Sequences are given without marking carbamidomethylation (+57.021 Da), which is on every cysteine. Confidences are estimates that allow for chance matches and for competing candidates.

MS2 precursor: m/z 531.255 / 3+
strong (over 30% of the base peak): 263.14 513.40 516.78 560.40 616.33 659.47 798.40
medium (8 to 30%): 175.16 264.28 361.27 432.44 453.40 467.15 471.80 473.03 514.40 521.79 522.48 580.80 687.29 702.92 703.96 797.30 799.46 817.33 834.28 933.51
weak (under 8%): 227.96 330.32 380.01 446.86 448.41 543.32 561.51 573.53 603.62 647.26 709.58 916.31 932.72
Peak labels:
y1+	175.16
y2+	361.27
y6++	380.01
y3+	432.44
y7++	453.40
b9++	467.15
b10++	516.78
y4-NH3+	543.32
y4+	560.40
y4+ 13C	561.51
b11++	580.80
b12++	616.33
y5+	659.47
b7+	687.29
y12++	703.96
b13++	709.58
b8-NH3+	817.33
b8+	834.28
b9+	933.51
Candidate peptides:
* NAN[Deamidated]GDDVFVVQAWR | 0.85
* N[Deamidated]ANGDDVFVVQAWR | 0.05
The peaks do not settle the modification site.
Mods: deamidation on N3 | Formula: C70H102N20O23 | Theoretical neutral mass: 1590.7427 Da | Matched intensity: 50% | Measured neutral mass: 1590.743 Da | Order not shown by the fragments: N1-A2, N3-V7

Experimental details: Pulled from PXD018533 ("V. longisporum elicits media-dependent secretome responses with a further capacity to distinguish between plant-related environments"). The sample comes from Verticillium longisporum. Conditions of this sample: strain: Vl43; material: culture supernatant (exoproteome); medium: simulated xylem medium; time: 4 days in test medium after 4 days pre-culture. enzyme=trypsin. Recorded with CID fragmentation (instrument: LTQ Orbitrap Velos). MS2 resolution: low (0.5 m/z tolerance).